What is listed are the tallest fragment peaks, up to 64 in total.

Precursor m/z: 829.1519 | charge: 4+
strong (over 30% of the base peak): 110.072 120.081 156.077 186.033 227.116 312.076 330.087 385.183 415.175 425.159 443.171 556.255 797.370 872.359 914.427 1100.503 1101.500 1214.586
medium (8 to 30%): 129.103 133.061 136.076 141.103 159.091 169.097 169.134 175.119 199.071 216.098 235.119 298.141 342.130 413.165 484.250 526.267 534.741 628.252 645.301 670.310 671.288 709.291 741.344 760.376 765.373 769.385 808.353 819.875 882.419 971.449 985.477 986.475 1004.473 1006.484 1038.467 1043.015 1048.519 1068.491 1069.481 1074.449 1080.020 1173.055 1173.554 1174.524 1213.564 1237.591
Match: APEDSQLVESVFALPHPQDGKPVYGM[Oxidation]SQDR (confident, 99%)
Modified residues: oxidation on M26 | Formula: C144H221N39O49S | Calculated monoisotopic mass: 3312.5721 Da | Matched intensity: 37% | Bonds covered: 15 of 29 | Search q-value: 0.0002 | Neutral mass: 3312.578 Da
Assignments: y1 = 175.12, y6 = 709.29, y7 = 872.36, y9 = 1068.49, y9^2+ = 534.74, y14^2+ = 797.37, y16^2+ = 914.43, y18^2+ = 1006.48, y19^2+ = 1080.02, y21^2+ = 1173.06, y22^2+ = 1237.59, b2 = 169.10, b3 = 298.14, b4 = 413.17, b6 = 628.25, b7 = 741.34, y7-64 = 808.35, y9-64 = 1004.47, y14-64^2+ = 765.37, b10-18 = 1038.47, a2 = 141.10, PED internal = 342.13, imm. H = 110.07, imm. F = 120.08, imm. Y = 136.08, y21^2+ isotope = 1173.55

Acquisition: The proteins had been digested by trypsin. MS2 spectra: HCD, acquired on Q Exactive.